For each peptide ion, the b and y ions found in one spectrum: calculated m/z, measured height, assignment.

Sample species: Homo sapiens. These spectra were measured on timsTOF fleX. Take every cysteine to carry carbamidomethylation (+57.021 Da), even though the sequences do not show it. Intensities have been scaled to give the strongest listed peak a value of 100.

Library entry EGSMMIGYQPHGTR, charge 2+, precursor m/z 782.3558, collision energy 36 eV
470.247|100% <y4>
858.422|19% <y7>
915.443|63% <y8>
997.412|42% <b9>
1028.527|39% <y9>
1159.568|47% <y10>

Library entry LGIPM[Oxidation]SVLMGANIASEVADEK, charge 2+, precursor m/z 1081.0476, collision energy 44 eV
848.400|74% <y8>
958.510|100% <b9>
961.484|91% <y9>
1075.527|56% <y10>
1086.569|54% <b11>

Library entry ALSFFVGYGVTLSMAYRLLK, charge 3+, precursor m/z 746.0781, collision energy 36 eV
786.434|27% <y14^2>
835.969|45% <y15^2>
885.451|11% <b8>
894.523|41% <y7>
909.503|85% <y16^2>
981.555|63% <y8>
983.037|99% <y17^2>
1026.553|100% <y18^2>
1041.540|48% <b10>
1094.639|63% <y9>
1195.687|38% <y10>

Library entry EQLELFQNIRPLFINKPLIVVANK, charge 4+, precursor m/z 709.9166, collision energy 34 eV
500.235|71% <b4>
853.551|65% <y8>
975.107|100% <y17^2>
981.646|56% <y9>
1039.136|61% <y18^2>

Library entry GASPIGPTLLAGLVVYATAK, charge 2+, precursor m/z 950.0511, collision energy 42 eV
681.357|31% <b8>
794.441|13% <b9>
864.519|15% <y8>
907.525|49% <b10>
921.540|71% <y9>
978.562|54% <b11>
992.578|87% <y10>
1346.804|100% <b15>

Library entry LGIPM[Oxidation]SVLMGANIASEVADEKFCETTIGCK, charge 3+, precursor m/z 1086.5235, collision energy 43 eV
808.387|11% <y7>
972.938|100% <y17^2>
1086.501|58% <y19^2>
1086.569|40% <b11>
1150.530|34% <y21^2>

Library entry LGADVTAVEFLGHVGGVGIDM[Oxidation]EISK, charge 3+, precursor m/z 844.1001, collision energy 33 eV
738.334|29% <y6>
908.439|22% <y8>
951.985|42% <y18^2>
954.497|72% <b20^2>
987.504|93% <y19^2>
1007.508|36% <y9>
1038.027|72% <y20^2>
1087.562|100% <y21^2>
1092.536|62% <b22^2>
1145.075|85% <y22^2>
1149.078|68% <b23^2>